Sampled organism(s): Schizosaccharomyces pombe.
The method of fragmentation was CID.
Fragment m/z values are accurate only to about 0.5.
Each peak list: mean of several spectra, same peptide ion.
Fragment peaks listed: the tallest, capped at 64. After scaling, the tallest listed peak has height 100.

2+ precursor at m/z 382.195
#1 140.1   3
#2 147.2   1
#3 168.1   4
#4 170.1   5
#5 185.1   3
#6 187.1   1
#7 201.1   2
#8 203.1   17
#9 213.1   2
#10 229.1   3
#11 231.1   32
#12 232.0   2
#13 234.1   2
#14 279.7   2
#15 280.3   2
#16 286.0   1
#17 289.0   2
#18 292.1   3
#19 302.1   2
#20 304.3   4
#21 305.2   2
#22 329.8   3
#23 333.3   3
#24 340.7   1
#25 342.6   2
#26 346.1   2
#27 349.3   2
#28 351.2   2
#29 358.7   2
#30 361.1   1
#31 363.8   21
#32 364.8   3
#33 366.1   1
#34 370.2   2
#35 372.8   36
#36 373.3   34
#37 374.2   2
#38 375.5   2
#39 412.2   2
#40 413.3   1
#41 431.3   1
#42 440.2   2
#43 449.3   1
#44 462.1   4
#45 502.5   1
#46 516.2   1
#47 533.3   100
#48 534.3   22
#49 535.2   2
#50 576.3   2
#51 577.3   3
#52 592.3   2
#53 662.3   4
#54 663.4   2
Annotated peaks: y3 +VSK at 333.3, y5 +AE at 533.3, y6 +E at 662.3, b2 +TE at 231.1, b2-H2O at 213.1, a2 at 203.1, p-H2O++ at 372.8, y5 M+1 at 534.3, y6 M+1 at 663.4
Assignment: TEAEVSK
How sure: confident
Modified residues: none; Elemental formula: C31H54N8O14; Theoretical neutral mass: 762.3759 Da; Cleavages seen: 3 of 6; Protein: Dolichyl-diphosphooligosaccharide--protein glycosyltransferase subunit wbp1 (wbp1, O59866); Species: Schizosaccharomyces pombe